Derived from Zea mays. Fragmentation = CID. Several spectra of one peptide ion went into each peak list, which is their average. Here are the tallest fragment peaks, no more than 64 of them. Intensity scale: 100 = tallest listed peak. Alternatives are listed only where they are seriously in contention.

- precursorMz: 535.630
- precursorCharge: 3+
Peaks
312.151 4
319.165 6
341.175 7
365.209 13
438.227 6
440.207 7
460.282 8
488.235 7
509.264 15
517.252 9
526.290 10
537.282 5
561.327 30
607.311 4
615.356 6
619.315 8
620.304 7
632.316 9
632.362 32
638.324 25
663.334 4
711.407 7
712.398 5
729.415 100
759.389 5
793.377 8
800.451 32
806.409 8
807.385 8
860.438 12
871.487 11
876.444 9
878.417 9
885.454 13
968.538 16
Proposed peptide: APATPAQPAAPATSVVR (high, 99%)
PTMs: none
Matched intensity: 63%
Backbone bonds with an ion: 10 of 16
Order not fixed by the main ion series: A1-T4, S14-R17
Peak assignments:
| m/z | ion |
|---|---|
| 460.282 | y4 |
| 561.327 | y5 |
| 632.362 | y6 |
| 729.415 | y7 |
| 365.209 | y7^2 |
| 800.451 | y8 |
| 871.487 | y9 |
| 968.538 | y10 |
| 341.175 | b4 |
| 438.227 | b5 |
| 509.264 | b6 |
| 876.444 | b10 |
| 711.407 | y7-H2O |
| 619.315 | b7-H2O |